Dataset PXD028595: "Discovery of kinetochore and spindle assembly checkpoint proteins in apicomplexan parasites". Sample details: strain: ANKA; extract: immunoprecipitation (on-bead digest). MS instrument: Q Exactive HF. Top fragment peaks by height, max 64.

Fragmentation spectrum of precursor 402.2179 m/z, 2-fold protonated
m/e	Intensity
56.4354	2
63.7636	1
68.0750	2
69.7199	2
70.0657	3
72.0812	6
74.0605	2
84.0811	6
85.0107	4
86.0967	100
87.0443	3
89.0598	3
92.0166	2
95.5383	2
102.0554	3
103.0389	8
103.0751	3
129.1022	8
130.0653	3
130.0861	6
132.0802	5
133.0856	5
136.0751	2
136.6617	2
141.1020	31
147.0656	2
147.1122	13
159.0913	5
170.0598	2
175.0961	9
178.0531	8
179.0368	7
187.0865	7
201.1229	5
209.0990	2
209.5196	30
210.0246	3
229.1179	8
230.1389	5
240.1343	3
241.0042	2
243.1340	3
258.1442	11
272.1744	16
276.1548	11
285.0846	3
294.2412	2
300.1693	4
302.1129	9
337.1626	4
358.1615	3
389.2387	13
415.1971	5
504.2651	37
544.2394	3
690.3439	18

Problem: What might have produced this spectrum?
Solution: IAN[Deamidated]N[Deamidated]KNK
Probability: 0.85
Other candidates: IAN[Deamidated]NKN[Deamidated]K (0.10)
Too few site-determining ions to place the modification firmly.

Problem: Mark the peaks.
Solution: 84.0811 (immonium K-17), 86.0967 (immonium L/I), 129.1022 (y1-18), 130.0861 (y1-17), 147.1122 (y1), 337.1626 (y6-17^2+), 389.2387 (y3), 415.1971 (b4), 504.2651 (y4), 690.3439 (y6)